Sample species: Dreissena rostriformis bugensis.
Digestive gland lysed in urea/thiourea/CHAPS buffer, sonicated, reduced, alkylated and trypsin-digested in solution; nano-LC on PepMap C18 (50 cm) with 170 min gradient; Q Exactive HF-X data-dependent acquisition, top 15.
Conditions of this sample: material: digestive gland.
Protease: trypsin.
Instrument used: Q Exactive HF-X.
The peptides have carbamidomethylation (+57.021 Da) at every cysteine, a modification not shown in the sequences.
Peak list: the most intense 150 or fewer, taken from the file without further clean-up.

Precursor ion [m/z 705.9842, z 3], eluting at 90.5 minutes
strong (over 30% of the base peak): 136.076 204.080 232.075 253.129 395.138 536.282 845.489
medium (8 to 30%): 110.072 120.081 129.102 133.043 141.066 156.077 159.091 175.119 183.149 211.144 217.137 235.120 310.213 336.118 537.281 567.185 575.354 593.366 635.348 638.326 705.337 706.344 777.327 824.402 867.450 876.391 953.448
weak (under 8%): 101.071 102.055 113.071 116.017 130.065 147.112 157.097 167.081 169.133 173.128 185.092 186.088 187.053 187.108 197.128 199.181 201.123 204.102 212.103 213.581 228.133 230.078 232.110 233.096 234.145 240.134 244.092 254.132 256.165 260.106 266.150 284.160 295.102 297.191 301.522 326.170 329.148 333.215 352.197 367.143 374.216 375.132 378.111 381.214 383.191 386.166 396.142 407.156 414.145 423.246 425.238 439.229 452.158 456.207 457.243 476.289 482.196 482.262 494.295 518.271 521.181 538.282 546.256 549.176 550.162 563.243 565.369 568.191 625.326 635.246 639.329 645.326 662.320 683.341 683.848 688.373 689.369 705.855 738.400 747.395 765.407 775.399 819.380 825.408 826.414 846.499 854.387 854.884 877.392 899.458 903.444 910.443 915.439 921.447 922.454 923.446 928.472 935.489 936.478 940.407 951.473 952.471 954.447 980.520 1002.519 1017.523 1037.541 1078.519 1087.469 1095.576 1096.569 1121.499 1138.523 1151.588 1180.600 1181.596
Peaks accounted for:
101.071  immonium Q
102.055  immonium E
129.102  a2
136.076  immonium Y
157.097  b2
159.091  immonium W
175.119  y1
253.129  b3-H2O
254.132  b3-H2O+i
329.148  int(VND)
374.216  y3
386.166  b4
638.326  y5
639.329  y5+i
824.402  y6
825.408  y6+i
826.414  y6+2i
953.448  y7
954.447  y7+i
1121.499  y9-NH3
1138.523  y9
Hits: {"GVNDVQDSYGQEWTYAQR": "90%"}
PTMs: none; Elemental formula: C91H130N26O33; Theoretical neutral mass: 2114.9294 Da; Mass error: +0.7 ppm; Explained intensity: 21%; Cleavages seen: 8 of 17; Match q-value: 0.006; Observed mass: 2114.931 Da; Order not shown by the fragments: G1-V2, N3-D4, V5-Y9, G10-Q11, T14-Y15, A16-Q17